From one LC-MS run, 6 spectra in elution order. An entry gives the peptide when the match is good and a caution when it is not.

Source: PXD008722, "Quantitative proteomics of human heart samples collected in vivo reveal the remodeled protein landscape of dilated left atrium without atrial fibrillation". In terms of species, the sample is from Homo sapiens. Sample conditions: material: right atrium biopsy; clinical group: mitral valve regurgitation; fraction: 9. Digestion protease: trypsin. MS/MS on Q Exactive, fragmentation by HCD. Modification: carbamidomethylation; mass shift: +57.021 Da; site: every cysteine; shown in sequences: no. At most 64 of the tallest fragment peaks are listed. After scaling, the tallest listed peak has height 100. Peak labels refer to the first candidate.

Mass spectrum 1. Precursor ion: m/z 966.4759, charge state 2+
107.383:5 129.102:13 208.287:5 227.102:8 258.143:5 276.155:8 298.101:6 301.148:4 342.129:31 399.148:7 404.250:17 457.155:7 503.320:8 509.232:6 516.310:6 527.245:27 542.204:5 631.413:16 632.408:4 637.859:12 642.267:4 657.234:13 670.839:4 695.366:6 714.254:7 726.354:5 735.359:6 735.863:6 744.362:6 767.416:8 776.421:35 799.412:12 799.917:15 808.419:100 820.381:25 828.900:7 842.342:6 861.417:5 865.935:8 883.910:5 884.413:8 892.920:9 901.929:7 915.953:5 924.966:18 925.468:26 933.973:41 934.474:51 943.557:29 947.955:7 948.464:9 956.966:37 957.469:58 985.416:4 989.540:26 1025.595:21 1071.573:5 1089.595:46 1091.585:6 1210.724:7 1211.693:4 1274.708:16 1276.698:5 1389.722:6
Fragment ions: 276.16 [y2 +EK] | 404.25 [y3 +K] | 503.32 [y4 +V] | 631.41 [y5 +K] | 1089.60 [y9] | 1274.71 [y11 +GK] | 637.86 [y11(2+)] | 1389.72 [y12 +D] | 695.37 [y12(2+)] | 808.42 [y14(2+) +PE] | 865.94 [y15(2+) +D] | 542.20 [b5] | 657.23 [b6 +D] | 714.25 [b7 +G] | 842.34 [b8 +K] | 892.92 [b16(2+)] | 129.10 [y1-H2O] | 258.14 [y2-H2O] | 1025.60 [y9-CH4SO] | 1071.57 [y9-H2O] | 776.42 [y14-CH4SO(2+)] | 799.41 [y14-H2O(2+)] | 298.10 [b3-H2O] | 883.91 [b16-H2O(2+)] | 884.41 [b16-NH3(2+)] | 933.97 [parent-CH4SO(2+)] | 956.97 [parent-H2O(2+)] | 957.47 [parent-NH3(2+)] | 227.10 [internal-PE] | 301.15 [internal-DGK] | 342.13 [internal-DPE] | 399.15 [internal-PEDG] | 457.16 [internal-DPED] | 527.25 [internal-PEDGK] | 799.92 [y14-H2O(2+) 13C] | 934.47 [parent-CH4SO(2+) 13C]
Plausible peptides:
* EADPEDGKPVM[+15.9949]DKVKEK at M+1 - 95%

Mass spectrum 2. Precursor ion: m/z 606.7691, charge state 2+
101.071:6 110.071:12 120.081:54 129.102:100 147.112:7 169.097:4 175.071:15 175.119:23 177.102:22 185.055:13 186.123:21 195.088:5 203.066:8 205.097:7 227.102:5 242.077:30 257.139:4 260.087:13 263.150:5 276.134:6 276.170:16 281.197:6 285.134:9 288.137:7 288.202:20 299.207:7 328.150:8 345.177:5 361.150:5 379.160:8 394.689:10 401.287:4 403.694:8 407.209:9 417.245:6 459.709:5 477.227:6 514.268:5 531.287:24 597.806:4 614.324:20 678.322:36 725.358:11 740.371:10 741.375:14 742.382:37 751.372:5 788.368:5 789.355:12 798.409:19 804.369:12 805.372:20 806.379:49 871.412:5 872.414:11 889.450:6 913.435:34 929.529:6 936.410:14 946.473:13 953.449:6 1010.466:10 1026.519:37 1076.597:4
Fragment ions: 175.12 [y1 +R] | 288.20 [y2 +L] | 417.25 [y3 +Q[+0.9840]] | 531.29 [y4 +N] | 678.32 [y5 +M[+15.9949]] | 806.38 [y6 +Q] | 403.69 [y6(2+)] | 953.45 [y7 +F] | 477.23 [y7(2+)] | 1010.47 [y8 +G] | 203.07 [b2 +DS] | 260.09 [b3 +G] | 614.32 [y5-CH4SO] | 742.38 [y6-CH4SO] | 789.36 [y6-NH3] | 889.45 [y7-CH4SO] | 946.47 [y8-CH4SO] | 185.06 [b2-H2O] | 242.08 [b3-H2O] | 175.07 [a2] | 101.07 [immonium Q] | 120.08 [immonium F]
Plausible peptides:
* DSGFQM[+15.9949]NQ[+0.9840]LR - 95%

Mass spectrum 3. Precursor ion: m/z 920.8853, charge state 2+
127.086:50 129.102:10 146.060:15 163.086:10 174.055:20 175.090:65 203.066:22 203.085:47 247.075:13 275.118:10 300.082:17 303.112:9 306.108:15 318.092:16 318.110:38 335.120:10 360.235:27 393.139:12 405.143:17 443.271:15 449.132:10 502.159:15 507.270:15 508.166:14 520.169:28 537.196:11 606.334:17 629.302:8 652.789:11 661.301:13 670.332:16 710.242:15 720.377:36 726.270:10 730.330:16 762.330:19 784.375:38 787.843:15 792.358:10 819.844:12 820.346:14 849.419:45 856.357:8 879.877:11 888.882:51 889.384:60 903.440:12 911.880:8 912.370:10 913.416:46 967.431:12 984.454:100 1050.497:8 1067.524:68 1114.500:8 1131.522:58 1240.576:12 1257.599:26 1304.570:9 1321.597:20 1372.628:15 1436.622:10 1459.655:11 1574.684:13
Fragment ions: 360.24 [y3 +GRK] | 507.27 [y4 +M[+15.9949]] | 670.33 [y5 +Y] | 784.38 [y6 +N] | 913.42 [y7 +E] | 984.45 [y8 +A] | 1131.52 [y9 +F] | 1321.60 [y10 +W[+3.9949]] | 661.30 [y10(2+)] | 1436.62 [y11 +D] | 762.33 [y12(2+) +S] | 819.84 [y13(2+) +D] | 203.09 [b2 +AM] | 318.11 [b3 +D] | 405.14 [b4 +S] | 520.17 [b5 +D] | 710.24 [b6 +W[+3.9949]] | 129.10 [y1-H2O] | 443.27 [y4-CH4SO] | 606.33 [y5-CH4SO] | 720.38 [y6-CH4SO] | 849.42 [y7-CH4SO] | 967.43 [y8-NH3] | 1067.52 [y9-CH4SO] | 1114.50 [y9-NH3] | 1257.60 [y10-CH4SO] | 1304.57 [y10-NH3] | 629.30 [y10-CH4SO(2+)] | 652.79 [y10-NH3(2+)] | 1372.63 [y11-CH4SO] | 1459.66 [y12-CH4SO] | 730.33 [y12-CH4SO(2+)] | 1574.68 [y13-CH4SO] | 787.84 [y13-CH4SO(2+)] | 502.16 [b5-H2O] | 175.09 [a2] | 888.88 [parent-CH4SO(2+)] | 911.88 [parent-H2O(2+)] | 912.37 [parent-NH3(2+)] | 203.07 [internal-DS] | 247.08 [internal-MD] | 300.08 [internal-DSD-H2O] | 306.11 [internal-DW[+3.9949]] | 318.09 [internal-DSD] | 393.14 [internal-SDW[+3.9949]] | 449.13 [internal-MDSD] | 508.17 [internal-DSDW[+3.9949]] | 820.35 [y13(2+) 13C] | 889.38 [parent-CH4SO(2+) 13C]
Plausible peptides:
* AMDSDW[+3.9949]FAENYM[+15.9949]GRK - 90%

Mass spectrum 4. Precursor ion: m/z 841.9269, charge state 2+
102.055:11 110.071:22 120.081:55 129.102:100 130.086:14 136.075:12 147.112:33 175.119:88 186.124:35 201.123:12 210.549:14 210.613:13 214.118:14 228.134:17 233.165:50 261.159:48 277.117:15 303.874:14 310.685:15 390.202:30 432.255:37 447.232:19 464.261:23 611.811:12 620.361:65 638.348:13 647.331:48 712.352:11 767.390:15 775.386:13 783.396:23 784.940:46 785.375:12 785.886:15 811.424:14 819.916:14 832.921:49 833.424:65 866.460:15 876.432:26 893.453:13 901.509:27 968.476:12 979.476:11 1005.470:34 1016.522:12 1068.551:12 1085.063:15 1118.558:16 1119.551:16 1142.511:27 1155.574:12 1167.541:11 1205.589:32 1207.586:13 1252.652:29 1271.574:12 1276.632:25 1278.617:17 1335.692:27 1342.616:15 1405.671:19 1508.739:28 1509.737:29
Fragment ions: 175.12 [y1 +R] | 464.26 [y3 +VW[+3.9949]] | 620.36 [y4 +R] | 893.45 [y7 +TGD] | 447.23 [y7(2+)] | 611.81 [y10(2+) +SIE] | 647.33 [y11(2+) +A] | 261.16 [b2 +LF] | 390.20 [b3 +E] | 1508.74 [b13] | 775.39 [y6-NH3] | 876.43 [y7-NH3] | 1005.47 [y8-NH3] | 1118.56 [y9-NH3] | 1205.59 [y10-NH3] | 1276.63 [y11-NH3] | 1405.67 [y12-NH3] | 233.17 [a2] | 832.92 [parent-H2O(2+)] | 201.12 [internal-SI] | 277.12 [internal-FE] | 102.06 [immonium E] | 120.08 [immonium F] | 833.42 [parent-H2O(2+) 13C] | 1509.74 [b13 13C]
Plausible peptides:
* LFEASIETGDRVW[+3.9949]R - 90%

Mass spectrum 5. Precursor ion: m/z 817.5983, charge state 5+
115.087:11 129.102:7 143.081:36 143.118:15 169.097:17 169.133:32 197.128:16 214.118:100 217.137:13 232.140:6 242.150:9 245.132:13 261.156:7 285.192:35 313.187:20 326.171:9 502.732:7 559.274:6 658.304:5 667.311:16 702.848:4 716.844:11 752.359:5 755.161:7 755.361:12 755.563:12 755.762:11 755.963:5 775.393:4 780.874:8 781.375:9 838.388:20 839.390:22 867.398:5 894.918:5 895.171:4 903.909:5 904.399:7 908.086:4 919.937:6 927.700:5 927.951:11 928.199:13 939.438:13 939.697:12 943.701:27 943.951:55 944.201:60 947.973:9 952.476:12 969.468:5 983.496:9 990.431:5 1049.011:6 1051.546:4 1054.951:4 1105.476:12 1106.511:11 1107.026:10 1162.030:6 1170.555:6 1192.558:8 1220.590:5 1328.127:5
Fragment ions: 261.16 [y2 +NK] | 752.36 [y6] | 839.39 [y7 +S] | 952.48 [y8 +L] | 1051.55 [y9 +V] | 947.97 [y16(2+)] | 983.50 [y17(2+) +A] | 1049.01 [y18(2+) +M] | 1170.56 [y20(2+) +QN[+0.9840]] | 1328.13 [y23(2+) +SEV] | 1192.56 [y30(3+)] | 143.08 [b2 +AA] | 214.12 [b3 +A] | 313.19 [b4 +V] | 129.10 [y1-H2O] | 775.39 [y7-CH4SO] | 702.85 [y12-NH3(2+)] | 927.95 [b17-H2O(2+)] | 115.09 [a2] | 285.19 [a4] | 242.15 [internal-AAV] | 326.17 [internal-PVE]
Plausible peptides:
* AAAVPVEFQEHHLSEVQN[+0.9840]MASEEKLEQVLSSM[+15.9949]KENK - 65%
* AAAVPVEFQEHHLSEVQ[+0.9840]NMASEEKLEQVLSSM[+15.9949]KENK - 20%
Same sequence; the site is what is uncertain.

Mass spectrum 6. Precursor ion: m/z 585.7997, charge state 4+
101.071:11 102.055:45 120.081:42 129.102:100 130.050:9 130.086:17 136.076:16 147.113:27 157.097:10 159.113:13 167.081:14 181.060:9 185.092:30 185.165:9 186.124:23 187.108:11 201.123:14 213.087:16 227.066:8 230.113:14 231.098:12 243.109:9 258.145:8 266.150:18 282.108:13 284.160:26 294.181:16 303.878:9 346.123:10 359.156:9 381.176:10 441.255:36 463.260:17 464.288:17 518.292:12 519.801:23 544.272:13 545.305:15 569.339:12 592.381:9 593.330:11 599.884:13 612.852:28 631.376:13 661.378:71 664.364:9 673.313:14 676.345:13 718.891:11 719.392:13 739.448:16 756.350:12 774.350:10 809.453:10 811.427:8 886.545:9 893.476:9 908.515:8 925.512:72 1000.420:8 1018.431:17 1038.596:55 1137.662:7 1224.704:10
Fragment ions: 147.11 [y1 +K] | 294.18 [y2 +F] | 464.29 [y4 +GL] | 592.38 [y5 +K] | 739.45 [y6 +F] | 925.51 [y8 +GE] | 463.26 [y8(2+)] | 1038.60 [y9 +I] | 519.80 [y9(2+)] | 1137.66 [y10 +V] | 569.34 [y10(2+)] | 1224.70 [y11 +S] | 612.85 [y11(2+)] | 661.38 [y12(2+) +P] | 441.26 [y12(3+)] | 718.89 [y13(2+) +D] | 186.12 [b2 +GK] | 544.27 [b5 +TQE] | 673.31 [b6 +E] | 1018.43 [b9 +TED] | 129.10 [y1-H2O] | 130.09 [y1-NH3] | 756.35 [b7-H2O] | 1000.42 [b9-H2O] | 157.10 [internal-PS-CO] | 159.11 [internal-SV-CO] | 167.08 [internal-PS-H2O] | 185.09 [internal-PS] | 187.11 [internal-SV] | 213.09 [internal-DP] | 230.11 [internal-TQ] | 231.10 [internal-ET] | 266.15 [internal-PSV-H2O] | 284.16 [internal-PSV] | 346.12 [internal-TED] | 359.16 [internal-TQE] | 101.07 [immonium Q] | 102.06 [immonium E] | 120.08 [immonium F] | 719.39 [y13(2+) 13C]
Plausible peptides:
* GKTQEETEDPSVIGEFKGLFK at M+1 - 99%